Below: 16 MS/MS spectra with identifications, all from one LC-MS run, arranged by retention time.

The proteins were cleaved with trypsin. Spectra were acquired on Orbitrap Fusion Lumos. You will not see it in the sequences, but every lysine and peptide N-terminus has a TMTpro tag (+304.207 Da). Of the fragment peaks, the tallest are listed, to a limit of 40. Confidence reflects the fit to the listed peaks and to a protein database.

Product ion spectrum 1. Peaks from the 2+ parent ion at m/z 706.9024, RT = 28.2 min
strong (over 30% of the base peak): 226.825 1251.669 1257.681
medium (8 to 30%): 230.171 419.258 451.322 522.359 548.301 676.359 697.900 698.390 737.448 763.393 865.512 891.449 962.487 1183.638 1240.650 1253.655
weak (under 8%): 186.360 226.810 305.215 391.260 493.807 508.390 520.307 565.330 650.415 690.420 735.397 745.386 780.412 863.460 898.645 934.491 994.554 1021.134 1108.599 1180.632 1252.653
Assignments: 737.448 -> y4 | 891.449 -> b5 | 698.390 -> precursor-NH3^2 | 676.359 -> b3 | 451.322 -> y1 | 962.487 -> b6 | 548.301 -> b2 | 763.393 -> b4 | 522.359 -> y2 | 865.512 -> y5 | 419.258 -> b1 | 697.900 -> precursor-H2O^2 | 994.554 -> y6 | 650.415 -> y3 | 745.386 -> b4-H2O | 863.460 -> a5 | 934.491 -> a6 | 520.307 -> a2 | 305.215 -> intact tag | 735.397 -> a4 | 391.260 -> a1
What it could be:
1. NEQSQAK - 0.99

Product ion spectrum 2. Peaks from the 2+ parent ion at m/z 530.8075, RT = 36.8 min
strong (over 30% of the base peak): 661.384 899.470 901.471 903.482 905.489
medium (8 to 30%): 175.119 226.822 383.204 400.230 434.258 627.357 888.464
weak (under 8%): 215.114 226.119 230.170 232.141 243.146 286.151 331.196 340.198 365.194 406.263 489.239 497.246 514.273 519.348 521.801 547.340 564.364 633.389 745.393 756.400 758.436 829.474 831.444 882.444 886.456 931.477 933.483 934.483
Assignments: 661.384 -> b3 | 627.357 -> y6 | 383.204 -> y4-NH3 | 434.258 -> b1 | 400.230 -> y4 | 175.119 -> y1 | 547.340 -> b2 | 497.246 -> y5-NH3 | 514.273 -> y5 | 521.801 -> precursor-H2O^2 | 829.474 -> b5 | 633.389 -> a3 | 215.114 -> y2-NH3 | 406.263 -> a1 | 232.141 -> y2 | 226.119 -> int PAG | 286.151 -> y3-NH3 | 519.348 -> a2 | 758.436 -> b4
What it could be:
1. ELNPAGR - 0.99

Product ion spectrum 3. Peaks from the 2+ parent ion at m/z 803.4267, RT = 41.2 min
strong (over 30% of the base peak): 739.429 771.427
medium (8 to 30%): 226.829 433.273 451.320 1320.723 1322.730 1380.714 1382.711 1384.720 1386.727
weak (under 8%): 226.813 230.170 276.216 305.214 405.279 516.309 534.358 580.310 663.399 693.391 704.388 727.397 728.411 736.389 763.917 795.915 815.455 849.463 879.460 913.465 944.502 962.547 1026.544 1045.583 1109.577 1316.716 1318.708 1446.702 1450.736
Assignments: 771.427 -> precursor-CH4SO^2 | 433.273 -> b1 | 451.320 -> y1 | 849.463 -> y5-CH4SO | 1109.577 -> y7-CH4SO | 944.502 -> b6-CH4SO | 305.214 -> intact tag | 580.310 -> b2 | 962.547 -> y6-CH4SO | 405.279 -> a1 | 663.399 -> y3-CH4SO | 534.358 -> y2-CH4SO | 815.455 -> b5-CH4SO | 516.309 -> b2-CH4SO | 727.397 -> y3 | 693.391 -> b3 | 879.460 -> b5 | 1026.544 -> y6 | 913.465 -> y5
What it could be:
1. QM(ox)LGEEM(ox)K - 0.90

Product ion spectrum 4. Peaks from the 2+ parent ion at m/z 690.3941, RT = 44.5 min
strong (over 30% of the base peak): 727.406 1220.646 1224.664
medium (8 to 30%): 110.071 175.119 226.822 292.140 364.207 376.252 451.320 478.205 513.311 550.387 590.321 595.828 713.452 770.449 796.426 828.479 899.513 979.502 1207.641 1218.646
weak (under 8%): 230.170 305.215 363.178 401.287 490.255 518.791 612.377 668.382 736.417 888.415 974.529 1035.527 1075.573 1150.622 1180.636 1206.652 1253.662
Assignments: 979.502 -> b6 | 175.119 -> y1 | 401.287 -> y3 | 736.417 -> b4 | 305.215 -> intact tag | 974.529 -> y8
What it could be:
1. TTTQNEILR - 0.90

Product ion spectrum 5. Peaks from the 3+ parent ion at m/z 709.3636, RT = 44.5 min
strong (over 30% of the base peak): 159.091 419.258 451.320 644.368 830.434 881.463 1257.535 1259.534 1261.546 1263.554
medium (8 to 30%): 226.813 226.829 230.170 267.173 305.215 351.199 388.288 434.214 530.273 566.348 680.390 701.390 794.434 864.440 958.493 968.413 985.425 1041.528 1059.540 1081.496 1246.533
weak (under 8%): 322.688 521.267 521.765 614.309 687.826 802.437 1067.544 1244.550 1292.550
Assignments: 419.258 -> b1 | 451.320 -> y1 | 644.368 -> b3 | 881.463 -> y5 | 830.434 -> b5 | 159.091 -> imm W | 566.348 -> y2 | 701.390 -> b4 | 794.434 -> y4 | 958.493 -> b6 | 680.390 -> y3 | 864.440 -> y5-NH3 | 1041.528 -> b7-H2O | 1059.540 -> b7 | 305.215 -> intact tag | 802.437 -> a5 | 1067.544 -> y6
What it could be:
1. NPQGEQTWSNNDK - 0.99

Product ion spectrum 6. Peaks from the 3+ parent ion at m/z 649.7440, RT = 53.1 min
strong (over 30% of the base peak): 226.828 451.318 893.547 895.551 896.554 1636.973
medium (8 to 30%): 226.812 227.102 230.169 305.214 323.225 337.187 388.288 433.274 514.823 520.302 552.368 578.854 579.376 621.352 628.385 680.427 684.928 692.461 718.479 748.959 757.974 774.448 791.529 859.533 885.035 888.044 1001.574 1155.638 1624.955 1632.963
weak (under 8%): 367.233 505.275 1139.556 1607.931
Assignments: 451.318 -> y1 | 628.385 -> b5^2 | 578.854 -> b4^2 | 692.461 -> y3 | 684.928 -> b6^2 | 579.376 -> y2 | 305.214 -> intact tag | 433.274 -> b1 | 748.959 -> b7^2 | 757.974 -> y7^2 | 791.529 -> y4 | 514.823 -> b3^2
What it could be:
1. QYKQVIQK - 0.99

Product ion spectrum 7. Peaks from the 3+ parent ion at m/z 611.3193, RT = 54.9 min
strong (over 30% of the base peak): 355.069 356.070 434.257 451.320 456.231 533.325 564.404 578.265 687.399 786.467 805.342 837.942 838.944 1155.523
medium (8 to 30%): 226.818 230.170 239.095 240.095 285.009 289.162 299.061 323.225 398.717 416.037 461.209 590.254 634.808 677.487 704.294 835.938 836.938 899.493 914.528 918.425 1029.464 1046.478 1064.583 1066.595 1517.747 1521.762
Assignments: 687.399 -> b4 | 533.325 -> b2 | 805.342 -> y7 | 434.257 -> b1 | 786.467 -> b5 | 289.162 -> y2 | 704.294 -> y6 | 918.425 -> y8 | 461.209 -> y4 | 914.528 -> b6 | 1046.478 -> y9 | 590.254 -> y5 | 1029.464 -> y9-NH3
What it could be:
1. EVPGVQLTNEGDNR - 0.99

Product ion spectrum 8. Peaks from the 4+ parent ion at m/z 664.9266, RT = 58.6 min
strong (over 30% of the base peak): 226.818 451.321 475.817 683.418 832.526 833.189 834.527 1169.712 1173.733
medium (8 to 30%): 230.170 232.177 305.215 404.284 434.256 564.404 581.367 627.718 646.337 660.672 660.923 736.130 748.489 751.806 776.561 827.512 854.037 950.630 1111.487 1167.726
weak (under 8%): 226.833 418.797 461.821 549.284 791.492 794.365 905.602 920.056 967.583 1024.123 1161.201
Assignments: 451.321 -> y1 | 475.817 -> b3^2 | 564.404 -> y2 | 660.672 -> precursor-NH3^4 | 854.037 -> y10^2 | 627.718 -> b9^3 | 404.284 -> b1 | 305.215 -> intact tag | 660.923 -> precursor-NH3^4+i | 751.806 -> y12^3 | 776.561 -> y4 | 748.489 -> y8^2 | 736.130 -> b12^3 | 581.367 -> b5^2 | 950.630 -> b3 | 905.602 -> y5 | 418.797 -> b2^2
What it could be:
1. VKNPNTGKEIVIK - 0.99

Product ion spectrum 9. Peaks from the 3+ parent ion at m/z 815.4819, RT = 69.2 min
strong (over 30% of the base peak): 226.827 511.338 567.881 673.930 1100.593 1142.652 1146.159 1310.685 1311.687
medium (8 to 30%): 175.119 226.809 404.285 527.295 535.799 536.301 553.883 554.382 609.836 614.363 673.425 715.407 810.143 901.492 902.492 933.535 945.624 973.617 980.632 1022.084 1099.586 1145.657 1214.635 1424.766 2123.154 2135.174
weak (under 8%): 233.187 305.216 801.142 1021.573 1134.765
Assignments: 567.881 -> b5^2 | 511.338 -> b4^2 | 1310.685 -> y12 | 1099.586 -> y10 | 614.363 -> y6 | 673.425 -> b7^2 | 404.285 -> b1 | 715.407 -> y7 | 901.492 -> y8 | 175.119 -> y1 | 305.216 -> intact tag | 1134.765 -> b5
What it could be:
1. VGQKIPNPTWTPTAGIR - 0.99

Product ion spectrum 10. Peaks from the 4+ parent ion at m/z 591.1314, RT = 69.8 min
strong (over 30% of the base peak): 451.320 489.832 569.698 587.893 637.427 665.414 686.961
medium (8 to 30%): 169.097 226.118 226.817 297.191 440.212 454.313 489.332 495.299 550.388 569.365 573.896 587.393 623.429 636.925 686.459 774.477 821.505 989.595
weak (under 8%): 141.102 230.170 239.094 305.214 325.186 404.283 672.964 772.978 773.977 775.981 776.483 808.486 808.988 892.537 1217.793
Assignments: 637.427 -> b7^2 | 587.893 -> b6^2 | 489.832 -> b4^2 | 686.961 -> b8^2 | 451.320 -> y1 | 665.414 -> y3 | 550.388 -> y2 | 454.313 -> b3^2 | 440.212 -> int PAGVD | 989.595 -> y7 | 226.118 -> int PAG | 495.299 -> y7^2 | 821.505 -> y5 | 169.097 -> int AP | 325.186 -> int VPAG | 305.214 -> intact tag | 404.283 -> b1 | 892.537 -> y6 | 141.102 -> int AP-CO
What it could be:
1. VAKAPVVVPAGVDVK - 0.99

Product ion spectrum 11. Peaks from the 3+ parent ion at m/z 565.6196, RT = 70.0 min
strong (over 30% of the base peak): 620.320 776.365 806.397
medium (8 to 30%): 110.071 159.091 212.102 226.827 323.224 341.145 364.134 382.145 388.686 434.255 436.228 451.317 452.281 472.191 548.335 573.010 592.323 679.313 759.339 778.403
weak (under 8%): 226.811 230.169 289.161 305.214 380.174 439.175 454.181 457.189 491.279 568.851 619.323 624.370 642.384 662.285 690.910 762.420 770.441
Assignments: 776.365 -> y7 | 620.320 -> b3 | 806.397 -> b4 | 679.313 -> y6 | 778.403 -> a4 | 159.091 -> imm W | 436.228 -> y4 | 388.686 -> y7^2 | 592.323 -> a3 | 434.255 -> b1 | 341.145 -> int PNE | 759.339 -> y7-NH3 | 212.102 -> int PN | 491.279 -> b2 | 289.161 -> y3 | 305.214 -> intact tag | 662.285 -> y6-NH3 | 380.174 -> y7-NH3^2
What it could be:
1. EGEWIPNEFGGR - 0.99

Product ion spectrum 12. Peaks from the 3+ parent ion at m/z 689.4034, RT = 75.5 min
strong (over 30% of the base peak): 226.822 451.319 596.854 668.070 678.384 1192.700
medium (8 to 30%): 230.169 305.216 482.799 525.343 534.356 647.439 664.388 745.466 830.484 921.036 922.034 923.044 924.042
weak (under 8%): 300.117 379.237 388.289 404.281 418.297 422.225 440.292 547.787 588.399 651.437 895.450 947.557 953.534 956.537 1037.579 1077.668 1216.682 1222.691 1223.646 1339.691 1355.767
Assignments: 596.854 -> b8^2 | 668.070 -> precursor-CH4SO^3 | 451.319 -> y1 | 678.384 -> b9^2 | 1192.700 -> b8 | 534.356 -> y2-CH4SO | 647.439 -> y3-CH4SO | 482.799 -> b6^2 | 305.216 -> intact tag | 1355.767 -> b9 | 947.557 -> b6-NH3 | 1077.668 -> b7
What it could be:
1. RVALYGIDYLM(ox)K - 0.90

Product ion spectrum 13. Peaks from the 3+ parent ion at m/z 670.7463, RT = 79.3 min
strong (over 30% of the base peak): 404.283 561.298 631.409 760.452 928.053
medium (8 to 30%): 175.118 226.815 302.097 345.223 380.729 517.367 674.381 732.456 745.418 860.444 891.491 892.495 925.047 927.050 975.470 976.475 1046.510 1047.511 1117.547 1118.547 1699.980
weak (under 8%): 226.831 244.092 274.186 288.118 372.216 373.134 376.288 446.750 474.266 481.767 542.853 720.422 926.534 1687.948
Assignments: 175.118 -> y1 | 926.534 -> y8 | 720.422 -> b7^2 | 542.853 -> b4^2
What it could be:
1. LFKSPEEIAVLR - 0.90
Another precursor seems to contribute: VLNEMAADDALSEAVR, charge 3, m/z 670.02; its peaks: 274.186 -> y2 | 345.223 -> y3 | 474.266 -> y4 | 517.367 -> b2 | 561.298 -> y5 | 631.409 -> b3 | 674.381 -> y6 | 745.418 -> y7 | 760.452 -> b4 | 860.444 -> y8 | 891.491 -> b5 | 975.470 -> y9 | 1046.510 -> y10 | 1117.547 -> y11

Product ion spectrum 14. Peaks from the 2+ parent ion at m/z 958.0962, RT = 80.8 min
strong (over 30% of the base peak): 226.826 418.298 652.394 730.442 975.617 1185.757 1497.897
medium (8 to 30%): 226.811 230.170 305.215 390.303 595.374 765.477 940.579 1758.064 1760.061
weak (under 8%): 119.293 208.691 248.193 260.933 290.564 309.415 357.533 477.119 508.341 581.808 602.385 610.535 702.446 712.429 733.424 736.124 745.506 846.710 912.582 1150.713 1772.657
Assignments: 418.298 -> b1 | 975.617 -> y7 | 730.442 -> b4 | 1497.897 -> y12 | 1185.757 -> y9 | 652.394 -> y4 | 765.477 -> y5 | 390.303 -> a1 | 940.579 -> b6 | 305.215 -> intact tag | 595.374 -> y3 | 508.341 -> y2 | 712.429 -> b4-H2O | 1150.713 -> b8 | 602.385 -> b3 | 702.446 -> a4 | 912.582 -> a6
What it could be:
1. LPSQPLPIIGSGK - 0.99

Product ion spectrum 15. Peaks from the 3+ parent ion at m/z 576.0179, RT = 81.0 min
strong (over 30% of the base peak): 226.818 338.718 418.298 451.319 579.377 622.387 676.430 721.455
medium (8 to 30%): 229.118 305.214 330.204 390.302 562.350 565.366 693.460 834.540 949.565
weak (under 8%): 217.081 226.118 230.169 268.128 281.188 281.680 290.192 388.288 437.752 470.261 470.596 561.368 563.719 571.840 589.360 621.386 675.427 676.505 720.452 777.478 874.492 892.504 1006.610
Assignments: 721.455 -> b4 | 622.387 -> b3 | 338.718 -> y3^2 | 451.319 -> y1 | 676.430 -> y3 | 418.298 -> b1 | 579.377 -> y2 | 949.565 -> b6 | 693.460 -> a4 | 562.350 -> y2-NH3 | 565.366 -> b2 | 390.302 -> a1 | 834.540 -> b5 | 330.204 -> y3-NH3^2 | 229.118 -> int ID | 305.214 -> intact tag | 226.118 -> int PQ | 777.478 -> y4 | 281.680 -> y2-NH3^2 | 290.192 -> y2^2 | 874.492 -> y5-H2O | 561.368 -> y2-H2O | 437.752 -> y5-H2O^2 | 217.081 -> int DT | 892.504 -> y5
What it could be:
1. IFGVIDTPQK - 0.99

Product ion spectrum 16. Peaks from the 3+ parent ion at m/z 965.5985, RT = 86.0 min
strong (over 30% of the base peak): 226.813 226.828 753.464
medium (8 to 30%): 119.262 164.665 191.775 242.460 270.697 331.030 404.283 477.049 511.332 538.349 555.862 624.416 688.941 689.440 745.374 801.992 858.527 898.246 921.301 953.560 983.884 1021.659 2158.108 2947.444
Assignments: 753.464 -> b8^2 | 953.560 -> y6 | 689.440 -> b7^2+i | 688.941 -> b7^2 | 801.992 -> b9^2 | 858.527 -> b10^2 | 538.349 -> y2 | 511.332 -> b4^2 | 624.416 -> b6^2 | 1021.659 -> b4
What it could be:
1. KVGQILEEPLLINTSLSK - 0.90